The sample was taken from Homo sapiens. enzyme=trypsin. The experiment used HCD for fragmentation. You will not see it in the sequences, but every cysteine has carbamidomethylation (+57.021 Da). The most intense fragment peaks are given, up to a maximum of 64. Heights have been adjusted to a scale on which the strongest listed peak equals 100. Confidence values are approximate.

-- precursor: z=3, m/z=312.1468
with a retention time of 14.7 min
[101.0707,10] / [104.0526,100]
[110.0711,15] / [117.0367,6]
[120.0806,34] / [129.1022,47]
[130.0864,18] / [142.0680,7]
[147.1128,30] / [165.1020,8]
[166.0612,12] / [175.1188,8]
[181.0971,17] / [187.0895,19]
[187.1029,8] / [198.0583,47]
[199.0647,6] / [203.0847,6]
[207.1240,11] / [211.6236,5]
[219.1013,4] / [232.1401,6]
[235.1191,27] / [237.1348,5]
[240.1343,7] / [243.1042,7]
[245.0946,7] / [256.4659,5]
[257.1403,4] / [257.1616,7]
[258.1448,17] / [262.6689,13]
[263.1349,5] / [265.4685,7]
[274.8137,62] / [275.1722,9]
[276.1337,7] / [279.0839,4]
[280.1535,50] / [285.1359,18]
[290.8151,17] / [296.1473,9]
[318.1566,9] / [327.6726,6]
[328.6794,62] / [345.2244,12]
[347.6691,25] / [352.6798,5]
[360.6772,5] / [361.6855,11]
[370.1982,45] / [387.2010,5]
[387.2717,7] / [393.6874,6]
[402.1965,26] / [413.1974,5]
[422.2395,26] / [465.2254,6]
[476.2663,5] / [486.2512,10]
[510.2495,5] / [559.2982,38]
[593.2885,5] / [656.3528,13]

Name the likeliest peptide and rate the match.
- MM(ox)PHFQK - 0.90
- M(ox)MPHFQK - 0.10
The doubt is over which residue is modified.

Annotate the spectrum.
y1 (147.11), y2 (275.17), y3 (422.24), y3^2+ (211.62), y4 (559.30), y4^2+ (280.15), y4^3+ (187.10), y5 (656.35), y5^2+ (328.68), y6^2+ (402.20), b2 (279.08), y1-18 (129.10), y1-17 (130.09), y2-18 (257.16), y2-17 (258.14), y6-64^2+ (370.20), y6-17^2+ (393.69), prec-64^3+ (290.82), int. PH-28 (207.12), int. PH (235.12), int. M(ox)P (245.09), int. HF-28 (257.14), int. FQ (276.13), int. HF (285.14), int. PHFQ (510.25), imm(Q) (101.07), imm(M) (104.05), imm(H) (110.07), imm(F) (120.08)